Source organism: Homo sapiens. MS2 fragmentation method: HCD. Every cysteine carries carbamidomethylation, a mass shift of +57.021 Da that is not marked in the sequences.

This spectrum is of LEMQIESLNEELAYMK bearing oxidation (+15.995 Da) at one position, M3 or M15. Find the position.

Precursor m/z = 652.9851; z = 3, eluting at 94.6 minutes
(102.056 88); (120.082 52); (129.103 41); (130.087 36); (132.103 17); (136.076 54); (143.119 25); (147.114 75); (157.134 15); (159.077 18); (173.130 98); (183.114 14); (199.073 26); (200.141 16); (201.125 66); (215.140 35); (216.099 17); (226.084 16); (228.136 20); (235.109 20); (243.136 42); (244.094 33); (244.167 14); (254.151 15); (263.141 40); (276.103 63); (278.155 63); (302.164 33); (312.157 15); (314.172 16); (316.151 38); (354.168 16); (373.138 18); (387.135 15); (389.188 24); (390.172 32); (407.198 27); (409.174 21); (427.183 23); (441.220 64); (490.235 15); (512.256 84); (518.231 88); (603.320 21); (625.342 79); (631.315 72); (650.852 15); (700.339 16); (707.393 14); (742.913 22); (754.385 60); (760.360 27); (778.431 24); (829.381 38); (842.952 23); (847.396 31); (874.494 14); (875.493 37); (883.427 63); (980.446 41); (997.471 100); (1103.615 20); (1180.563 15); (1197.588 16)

M3 accounts for y4 at 512.256, b4 at 518.231 and y8 at 997.471, which M15 cannot do. Modified at M3: LEM[Oxidation]QIESLNEELAYMK.

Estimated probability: 99%
Fragment assignments:
102.056,imm. E
129.103,y1-H2O
130.087,y1-NH3
136.076,imm. Y
147.114,y1
173.130,SL-CO internal
183.114,SL-H2O internal
200.141,LN-CO internal
201.125,SL internal
215.140,a2
216.099,NE-CO internal
226.084,NE-H2O internal
228.136,LN internal
235.109,AY internal
243.136,b2
244.094,NE internal
276.103,M[Oxidation]Q internal
278.155,y2
314.172,ELA internal
373.138,NEE internal
389.188,M[Oxidation]QI internal
390.172,b3
441.220,y3
490.235,y8-H2O++
512.256,y4
518.231,b4
603.320,a5
625.342,y5
631.315,b5
754.385,y6
760.360,b6
829.381,b7-H2O
847.396,b7
883.427,y7
980.446,y8-NH3
997.471,y8
1180.563,y10-NH3
1197.588,y10